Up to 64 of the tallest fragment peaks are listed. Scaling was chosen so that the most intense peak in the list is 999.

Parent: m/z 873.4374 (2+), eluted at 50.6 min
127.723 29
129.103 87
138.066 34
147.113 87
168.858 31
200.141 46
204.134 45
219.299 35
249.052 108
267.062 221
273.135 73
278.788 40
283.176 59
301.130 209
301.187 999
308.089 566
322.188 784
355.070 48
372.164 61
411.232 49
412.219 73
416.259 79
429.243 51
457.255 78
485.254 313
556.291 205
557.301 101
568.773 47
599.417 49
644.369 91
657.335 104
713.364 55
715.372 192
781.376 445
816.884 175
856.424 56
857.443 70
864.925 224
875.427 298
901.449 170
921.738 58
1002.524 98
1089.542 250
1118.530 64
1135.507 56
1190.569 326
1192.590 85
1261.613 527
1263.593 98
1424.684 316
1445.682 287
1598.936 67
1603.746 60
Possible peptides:
  LAHYATSTWSAQQPGK, near certain
Mods: none; Monoisotopic mass: 1744.8533 Da; Explained intensity: 72%; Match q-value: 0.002; Termini: one end was not made by the enzyme; Residues the ladder does not order: S7-T8
Matched peaks: 147.113: y1 | 204.134: y2 | 301.187: y3 | 429.243: y4 | 557.301: y5 | 715.372: y7 | 901.449: y8 | 1089.542: y10 | 1190.569: y11 | 1261.613: y12 | 1424.684: y13 | 781.376: y14(2+) | 816.884: y15(2+) | 322.188: b3 | 485.254: b4 | 556.291: b5 | 657.335: b6 | 1118.530: b10 | 1445.682: b13 | 129.103: y1-H2O | 283.176: y3-H2O | 411.232: y4-H2O | 412.219: y4-NH3 | 457.255: a4 | 864.925: prec-NH3(2+) | 273.135: int(HY-CO) | 301.130: int(HY) | 372.164: int(AHY)

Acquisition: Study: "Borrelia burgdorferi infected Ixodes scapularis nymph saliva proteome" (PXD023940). Saliva collected into 2% pilocarpine-PBS; about 2 µg protein digested in-solution with trypsin in 2 M urea, reduced with TCEP, alkylated with iodoacetamide; nanoflow LC-MS/MS on a Q Exactive; spectral counting (NSAF). Conditions of this sample: organism: Ixodes scapularis; material: saliva. Digestion: trypsin. The peptides were measured on Q Exactive.